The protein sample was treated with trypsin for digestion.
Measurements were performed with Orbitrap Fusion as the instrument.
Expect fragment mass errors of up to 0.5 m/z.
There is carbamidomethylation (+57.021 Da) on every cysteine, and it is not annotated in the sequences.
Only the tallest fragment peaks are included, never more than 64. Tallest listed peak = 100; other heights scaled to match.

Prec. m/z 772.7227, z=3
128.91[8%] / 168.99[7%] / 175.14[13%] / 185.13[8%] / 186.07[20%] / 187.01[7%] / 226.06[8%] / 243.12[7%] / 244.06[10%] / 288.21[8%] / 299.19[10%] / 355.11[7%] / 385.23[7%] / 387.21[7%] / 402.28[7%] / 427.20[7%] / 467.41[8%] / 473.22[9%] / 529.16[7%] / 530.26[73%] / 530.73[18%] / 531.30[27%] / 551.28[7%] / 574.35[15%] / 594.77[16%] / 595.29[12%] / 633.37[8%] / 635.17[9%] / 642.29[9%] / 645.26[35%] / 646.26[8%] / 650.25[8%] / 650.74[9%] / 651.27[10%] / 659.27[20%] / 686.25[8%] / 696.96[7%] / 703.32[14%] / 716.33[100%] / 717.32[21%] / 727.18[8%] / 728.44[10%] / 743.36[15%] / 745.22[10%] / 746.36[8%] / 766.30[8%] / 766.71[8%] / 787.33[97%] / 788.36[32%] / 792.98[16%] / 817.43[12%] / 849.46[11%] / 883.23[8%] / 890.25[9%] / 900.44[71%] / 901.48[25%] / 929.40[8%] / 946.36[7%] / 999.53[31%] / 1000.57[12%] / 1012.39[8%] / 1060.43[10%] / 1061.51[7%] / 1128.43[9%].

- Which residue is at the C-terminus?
  Arginine, written R.

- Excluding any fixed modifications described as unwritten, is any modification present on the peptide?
  None.

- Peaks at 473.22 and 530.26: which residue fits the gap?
  gap=57.04; residue=glycine (G); residue mass=57.02

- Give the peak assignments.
  716.33 is y7 | 787.33 is y8 | 530.26 is y5 | 900.44 is y9 | 645.26 is y6 | 788.36 is y8 isotope | 999.53 is y10 | 901.48 is y9 isotope | 717.32 is y7 isotope | 186.07 is b2 | 659.27 is b11^2 | 530.73 is b9^2 | 594.77 is b10^2 | 574.35 is b5 | 703.32 is b6 | 175.14 is y1 | 817.43 is b7 | 1000.57 is y10 isotope | 1060.43 is b9 | 299.19 is b3 | 1128.43 is y11 | 473.22 is y4 | 766.71 is p-H2O^3 | 646.26 is y6 isotope | 288.21 is y2 | 929.40 is b8-NH3 | 650.25 is b11-H2O^2 | 402.28 is y3 | 427.20 is b4 | 168.99 is b2-NH3 | 1061.51 is b9 isotope | 385.23 is y3-NH3 | 946.36 is b8

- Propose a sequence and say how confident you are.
  1) ANIKFENENQEVIAADGANLR - almost certain

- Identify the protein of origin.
  Ferredoxin (Tery_4504, Q10W84), residues 3 to 23.

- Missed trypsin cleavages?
  Missed cleavages: 1; C-terminal to K4.

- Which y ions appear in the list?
  y1, y2, y3, y4, y5, y6, y7, y8, y9, y10 and y11.

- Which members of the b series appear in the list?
  b2, b3, b4, b5, b6, b7, b8, b9, b10 and b11.